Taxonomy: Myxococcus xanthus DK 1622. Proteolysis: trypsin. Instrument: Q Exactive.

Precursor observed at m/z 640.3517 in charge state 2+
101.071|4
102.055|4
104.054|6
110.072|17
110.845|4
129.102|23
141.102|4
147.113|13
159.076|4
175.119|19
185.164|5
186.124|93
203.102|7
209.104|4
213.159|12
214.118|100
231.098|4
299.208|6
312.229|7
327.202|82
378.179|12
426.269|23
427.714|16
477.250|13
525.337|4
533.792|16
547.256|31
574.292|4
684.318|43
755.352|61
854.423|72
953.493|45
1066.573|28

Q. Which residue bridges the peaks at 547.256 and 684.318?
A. With a residue mass of 137.059, histidine (H) matches the gap of 137.062.

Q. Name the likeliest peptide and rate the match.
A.
  NVLVVAHGNSNR, 90%

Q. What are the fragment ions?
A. 110.07 = Imm-H; 175.12 = y1; 185.16 = int VL-CO; 186.12 = a2; 209.10 = int AH; 213.16 = int VL; 214.12 = b2; 299.21 = a3; 312.23 = int VLV; 327.20 = b3; 378.18 = y7(2+); 426.27 = b4; 427.71 = y8(2+); 477.25 = y9(2+); 525.34 = b5; 533.79 = y10(2+); 547.26 = y5; 684.32 = y6; 755.35 = y7; 854.42 = y8; 953.49 = y9; 1066.57 = y10

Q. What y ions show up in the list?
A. y1, y5, y6, y7, y8, y9 and y10.

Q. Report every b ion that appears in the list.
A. b2, b3, b4 and b5.

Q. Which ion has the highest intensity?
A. The ion b2 accounts for m/z 214.118: the first 2 residues (NV), charge 1+.